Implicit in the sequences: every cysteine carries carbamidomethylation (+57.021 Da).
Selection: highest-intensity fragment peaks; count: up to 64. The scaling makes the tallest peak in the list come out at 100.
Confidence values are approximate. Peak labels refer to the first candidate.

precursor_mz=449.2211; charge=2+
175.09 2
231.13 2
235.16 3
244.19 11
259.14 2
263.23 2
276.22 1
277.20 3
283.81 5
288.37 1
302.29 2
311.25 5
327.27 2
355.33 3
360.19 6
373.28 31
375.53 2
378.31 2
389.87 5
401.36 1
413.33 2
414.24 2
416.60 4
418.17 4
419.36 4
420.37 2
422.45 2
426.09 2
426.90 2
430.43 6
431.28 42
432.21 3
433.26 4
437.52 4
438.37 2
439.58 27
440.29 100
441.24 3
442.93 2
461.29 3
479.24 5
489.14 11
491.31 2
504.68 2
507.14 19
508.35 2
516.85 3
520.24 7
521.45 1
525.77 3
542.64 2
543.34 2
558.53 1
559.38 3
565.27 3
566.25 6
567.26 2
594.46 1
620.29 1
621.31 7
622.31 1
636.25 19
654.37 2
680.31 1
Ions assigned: {"244.19": "y2 +PK", "373.28": "y3 +E", "520.24": "y4 +F", "621.31": "y5 +T", "277.20": "b2 +EF", "360.19": "b3-H2O", "507.14": "b4-H2O", "636.25": "b5-H2O", "440.29": "p-H2O++", "622.31": "y5 iso1"}
Proposed sequence: EFTFEPK
Probability: 95%
Alternatives: n/a
Molecular formula: C43H60N8O13
Mass error: -0.4 ppm
Intensity explained: 49%
Bonds covered: 4 of 6
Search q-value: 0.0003

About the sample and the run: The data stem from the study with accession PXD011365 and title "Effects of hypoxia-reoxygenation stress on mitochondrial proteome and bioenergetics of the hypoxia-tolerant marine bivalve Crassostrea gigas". Source species: Magallana gigas. Sample details: material: gill mitochondria; extract: phosphoprotein-enriched mitochondrial proteins. The peptides come from proteins digested with trypsin. Low-resolution MS/MS; allow 0.5 m/z on fragment masses.